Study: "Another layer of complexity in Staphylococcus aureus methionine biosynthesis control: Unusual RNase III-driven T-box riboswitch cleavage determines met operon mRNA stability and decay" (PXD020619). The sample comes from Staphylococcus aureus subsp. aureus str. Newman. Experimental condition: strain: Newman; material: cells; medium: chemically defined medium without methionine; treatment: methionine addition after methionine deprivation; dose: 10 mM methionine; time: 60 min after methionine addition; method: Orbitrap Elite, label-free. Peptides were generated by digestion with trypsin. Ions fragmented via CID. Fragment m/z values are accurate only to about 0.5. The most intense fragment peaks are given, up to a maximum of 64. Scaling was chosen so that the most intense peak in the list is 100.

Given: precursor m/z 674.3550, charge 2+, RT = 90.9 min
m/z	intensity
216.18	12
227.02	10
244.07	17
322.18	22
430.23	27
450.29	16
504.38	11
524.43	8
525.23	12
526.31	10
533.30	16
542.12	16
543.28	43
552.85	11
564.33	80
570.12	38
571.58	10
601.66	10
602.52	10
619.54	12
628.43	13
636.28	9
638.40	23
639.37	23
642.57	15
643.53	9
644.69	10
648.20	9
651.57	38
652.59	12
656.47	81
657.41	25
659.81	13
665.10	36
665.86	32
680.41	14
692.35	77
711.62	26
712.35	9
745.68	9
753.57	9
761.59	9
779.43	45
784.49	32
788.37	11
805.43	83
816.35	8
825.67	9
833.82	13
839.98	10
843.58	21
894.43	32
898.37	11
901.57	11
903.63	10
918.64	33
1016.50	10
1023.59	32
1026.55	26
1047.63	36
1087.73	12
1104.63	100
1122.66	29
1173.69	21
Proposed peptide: [Carbamidomethyl]-SVGELLQNQFR, likely
Precursor neutral mass: 1346.695 Da
Interpreted peaks: 216.18 [a2]; 244.07 [b2]; 322.18 [y2]; 430.23 [b4]; 450.29 [y3]; 524.43 [y8++]; 525.23 [b5-H2O]; 543.28 [b5]; 552.85 [y9++]; 564.33 [y4]; 602.52 [y10++]; 628.43 [a6]; 638.40 [b6-H2O]; 656.47 [b6]; 657.41 [b6 13C]; 665.10 [precursor-H2O++]; 692.35 [y5]; 784.49 [b7]; 805.43 [y6]; 898.37 [b8]; 901.57 [y7-NH3]; 918.64 [y7]; 1026.55 [b9]; 1047.63 [y8]; 1104.63 [y9]; 1173.69 [b10]